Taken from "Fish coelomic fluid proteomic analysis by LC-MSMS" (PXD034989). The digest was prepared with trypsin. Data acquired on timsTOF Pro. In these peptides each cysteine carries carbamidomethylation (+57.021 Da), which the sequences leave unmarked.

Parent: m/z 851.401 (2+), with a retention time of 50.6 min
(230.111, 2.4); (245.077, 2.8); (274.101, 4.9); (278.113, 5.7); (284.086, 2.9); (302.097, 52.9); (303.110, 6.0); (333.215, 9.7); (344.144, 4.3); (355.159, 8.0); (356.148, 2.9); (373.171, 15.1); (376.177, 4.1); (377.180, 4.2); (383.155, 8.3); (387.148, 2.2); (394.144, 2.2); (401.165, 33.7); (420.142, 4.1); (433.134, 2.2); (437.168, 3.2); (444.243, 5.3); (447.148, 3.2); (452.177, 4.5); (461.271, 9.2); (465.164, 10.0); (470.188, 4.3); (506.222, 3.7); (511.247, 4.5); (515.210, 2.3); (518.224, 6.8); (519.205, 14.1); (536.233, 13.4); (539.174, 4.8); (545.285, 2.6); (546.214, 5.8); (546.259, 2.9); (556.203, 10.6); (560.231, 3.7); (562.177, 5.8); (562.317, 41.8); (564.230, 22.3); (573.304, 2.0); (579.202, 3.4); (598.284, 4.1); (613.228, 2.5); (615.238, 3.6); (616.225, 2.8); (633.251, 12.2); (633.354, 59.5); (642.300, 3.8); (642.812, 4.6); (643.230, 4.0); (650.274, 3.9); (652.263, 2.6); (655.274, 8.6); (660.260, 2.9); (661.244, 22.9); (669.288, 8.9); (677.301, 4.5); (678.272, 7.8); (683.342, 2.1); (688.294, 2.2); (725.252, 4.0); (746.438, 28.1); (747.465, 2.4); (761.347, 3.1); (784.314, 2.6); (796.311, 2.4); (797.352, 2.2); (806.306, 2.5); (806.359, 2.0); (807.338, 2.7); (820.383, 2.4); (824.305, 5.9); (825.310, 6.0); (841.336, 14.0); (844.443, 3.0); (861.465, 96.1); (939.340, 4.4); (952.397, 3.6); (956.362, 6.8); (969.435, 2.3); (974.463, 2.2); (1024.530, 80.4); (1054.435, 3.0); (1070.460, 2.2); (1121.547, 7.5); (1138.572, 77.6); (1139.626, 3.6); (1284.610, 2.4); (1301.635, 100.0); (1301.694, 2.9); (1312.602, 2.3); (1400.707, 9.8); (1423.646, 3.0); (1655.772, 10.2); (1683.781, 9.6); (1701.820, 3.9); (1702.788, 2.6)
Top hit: GDEVYNYDIATQSVK
Probability correct: 99%
Monoisotopic mass: 1700.7893 Da | Intensity explained: 76% | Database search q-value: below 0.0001 | Neutral mass: 1700.787 Da | Order taken from the database: G1-E3, S13-K15
Fragment annotation: internal-TQ (230.11) | internal-DE (245.08) | a3 (274.10) | internal-YN (278.11) | b3-H2O (284.09) | b3 (302.10) | y3 (333.22) | internal-DEV (344.14) | a4 (373.17) | internal-VYN (377.18) | b4-H2O (383.16) | b4 (401.17) | y4-NH3 (444.24) | y4 (461.27) | internal-EVYN (506.22) | a5 (536.23) | b5-H2O (546.21) | internal-YNYD (556.20) | y5 (562.32) | b5 (564.23) | y6 (633.35) | y11-NH3++ (642.81) | a6 (650.27) | b6-H2O (660.26) | b6-NH3 (661.24) | b6 (678.27) | y7 (746.44) | b7-NH3 (824.31) | b7-NH3 iso1 (825.31) | b7 (841.34) | y8-NH3 (844.44) | y8 (861.47) | b8-NH3 (939.34) | b8 (956.36) | y9 (1024.53) | y10-NH3 (1121.55) | y10 (1138.57) | y11-NH3 (1284.61) | y11 (1301.64) | y12 (1400.71)